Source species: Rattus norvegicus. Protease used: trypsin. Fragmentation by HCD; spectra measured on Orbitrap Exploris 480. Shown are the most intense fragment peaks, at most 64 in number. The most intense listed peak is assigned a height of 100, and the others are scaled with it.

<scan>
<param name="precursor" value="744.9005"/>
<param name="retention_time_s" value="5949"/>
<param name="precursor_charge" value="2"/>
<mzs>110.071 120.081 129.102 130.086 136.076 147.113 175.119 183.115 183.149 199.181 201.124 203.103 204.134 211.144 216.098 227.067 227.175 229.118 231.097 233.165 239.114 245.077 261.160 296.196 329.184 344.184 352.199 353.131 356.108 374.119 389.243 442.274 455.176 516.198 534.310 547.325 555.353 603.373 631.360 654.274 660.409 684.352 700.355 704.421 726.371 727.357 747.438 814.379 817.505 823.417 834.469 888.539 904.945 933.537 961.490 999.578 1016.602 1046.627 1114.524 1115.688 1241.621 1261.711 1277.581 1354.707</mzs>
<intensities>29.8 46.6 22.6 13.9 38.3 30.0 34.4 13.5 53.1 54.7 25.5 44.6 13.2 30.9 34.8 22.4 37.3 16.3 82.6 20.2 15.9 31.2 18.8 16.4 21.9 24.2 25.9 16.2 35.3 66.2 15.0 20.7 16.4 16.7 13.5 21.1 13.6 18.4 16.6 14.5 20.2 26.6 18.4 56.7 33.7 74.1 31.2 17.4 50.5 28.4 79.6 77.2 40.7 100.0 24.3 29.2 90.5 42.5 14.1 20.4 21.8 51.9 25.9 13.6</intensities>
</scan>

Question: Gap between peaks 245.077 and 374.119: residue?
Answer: That is a gap of 129.042, so it matches glutamate (E) (residue mass 129.043).

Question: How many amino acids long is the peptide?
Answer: The peptide is 13 residues long.

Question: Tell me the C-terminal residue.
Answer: K, lysine.

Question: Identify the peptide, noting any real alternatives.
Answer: EDEVQAITTLIEK
Estimated confidence: probable, 90%

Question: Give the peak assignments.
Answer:
ion	m/z
y1-H2O	129.10
y1-NH3	130.09
y1	147.11
b2-H2O	227.07
b2	245.08
b3-H2O	356.11
b3	374.12
y3	389.24
b4-H2O	455.18
y5	603.37
b6-H2O	654.27
y6	704.42
y7	817.51
y8	888.54
y9-NH3	999.58
y9	1016.60
y10	1115.69

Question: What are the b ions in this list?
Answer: b2 and b3.

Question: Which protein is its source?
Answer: Coiled-coil domain-containing protein 43 (Ccdc43, Q5BK07), residues 95 to 107.

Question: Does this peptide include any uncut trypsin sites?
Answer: No missed cleavages.